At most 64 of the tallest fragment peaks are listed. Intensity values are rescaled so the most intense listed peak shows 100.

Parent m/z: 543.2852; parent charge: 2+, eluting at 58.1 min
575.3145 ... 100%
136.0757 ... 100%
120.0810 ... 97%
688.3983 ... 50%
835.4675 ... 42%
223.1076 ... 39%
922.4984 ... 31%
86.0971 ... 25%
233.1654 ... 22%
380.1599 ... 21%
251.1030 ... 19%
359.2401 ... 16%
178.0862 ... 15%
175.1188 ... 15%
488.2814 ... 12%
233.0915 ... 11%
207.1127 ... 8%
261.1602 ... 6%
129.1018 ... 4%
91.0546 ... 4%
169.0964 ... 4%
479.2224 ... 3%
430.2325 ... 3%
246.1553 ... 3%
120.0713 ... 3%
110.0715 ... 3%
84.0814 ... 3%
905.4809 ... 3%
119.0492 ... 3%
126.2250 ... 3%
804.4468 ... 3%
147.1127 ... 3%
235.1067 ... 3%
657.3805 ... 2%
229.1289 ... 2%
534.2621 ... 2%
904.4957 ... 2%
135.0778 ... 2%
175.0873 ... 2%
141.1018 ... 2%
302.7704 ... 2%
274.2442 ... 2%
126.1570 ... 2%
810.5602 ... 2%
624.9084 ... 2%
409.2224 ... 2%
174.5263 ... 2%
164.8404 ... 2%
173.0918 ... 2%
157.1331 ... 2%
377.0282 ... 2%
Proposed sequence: YSFISEIAR
Confidence: 0.99
Modifications: none
Formula: C50H76N12O15
Calculated monoisotopic mass: 1084.5553 Da
Matched intensity: 88%
Cleavages seen: 8 of 8
Source protein: Protein Obscurin (Obsc, A8DYP0)
Taxon: Drosophila melanogaster
Neutral mass: 1084.556 Da
Order not shown by the fragments: none
Ions assigned: y(5) (575.3145), immonium Y (136.0757), immonium F (120.0810), y(6) (688.3983), y(7) (835.4675), a(2) (223.1076), y(8) (922.4984), immonium L/I (86.0971), int FI-CO (233.1654), b(3)-H2O (380.1599), b(2) (251.1030), y(3) (359.2401), y(1) (175.1188), y(4) (488.2814), b(2)-H2O (233.0915), int SF-CO (207.1127), int FI (261.1602), y(2) (246.1553), int SF (235.1067), y(2)-NH3 (229.1289), y(8)-H2O (904.4957)

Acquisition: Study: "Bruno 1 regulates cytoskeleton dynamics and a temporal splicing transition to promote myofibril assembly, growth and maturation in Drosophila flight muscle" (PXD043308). Sampled organism(s): Drosophila melanogaster. Dissected flight muscle (30 flies per sample) processed with iST kit (trypsin); peptides separated on 25 cm C18 nanoLC column, 100 min gradient; Q Exactive HF, data-dependent top-10 acquisition, label-free. The sample: material: flight muscle. Proteins were subjected to digestion with trypsin. MS instrument: Q Exactive HF | fragmentation: HCD.